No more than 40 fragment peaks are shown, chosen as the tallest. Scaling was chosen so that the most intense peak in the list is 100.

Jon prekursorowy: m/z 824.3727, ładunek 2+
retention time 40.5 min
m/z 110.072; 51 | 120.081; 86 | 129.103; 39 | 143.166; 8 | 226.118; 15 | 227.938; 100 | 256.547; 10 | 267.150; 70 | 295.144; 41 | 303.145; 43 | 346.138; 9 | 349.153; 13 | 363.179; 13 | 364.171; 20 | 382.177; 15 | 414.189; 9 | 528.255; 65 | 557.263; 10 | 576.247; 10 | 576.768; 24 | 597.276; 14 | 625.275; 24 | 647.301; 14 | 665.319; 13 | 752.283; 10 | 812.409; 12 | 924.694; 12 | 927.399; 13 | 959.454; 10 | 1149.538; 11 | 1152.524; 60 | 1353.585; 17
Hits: {"FFSNPQDFHPQHF": 0.99}
Chemical formula: C79H98N20O20
Calculated mass: 1646.7266 Da
Error: +2.6 ppm
Matched intensity: 69%
Backbone bonds with an ion: 7 of 12
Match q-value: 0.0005
Neutral mass: 1646.731 Da
Order not fixed by the main ion series: P5-Q6, D7-F8, P10-Q11, H12-F13
Assignments: 303.145 is y2, 528.255 is y4, 665.319 is y5, 927.399 is y7, 1152.524 is y9, 576.768 is y9++, 1353.585 is y11, 295.144 is b2, 382.177 is b3, 625.275 is y10-NH3++, 364.171 is b3-H2O, 576.247 is b5-NH3, 267.150 is a2, 226.118 is internal PQ, 349.153 is internal FSN, 363.179 is internal HPQ, 110.072 is imm. H, 120.081 is imm. F

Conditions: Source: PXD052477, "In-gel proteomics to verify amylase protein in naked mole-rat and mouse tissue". The study's record names Mus musculus and Heterocephalus glaber. Sample conditions: extract: in-gel tryptic digest. The peptides result from digestion with trypsin. Acquisition details: instrument Orbitrap Exploris 480, fragmentation HCD.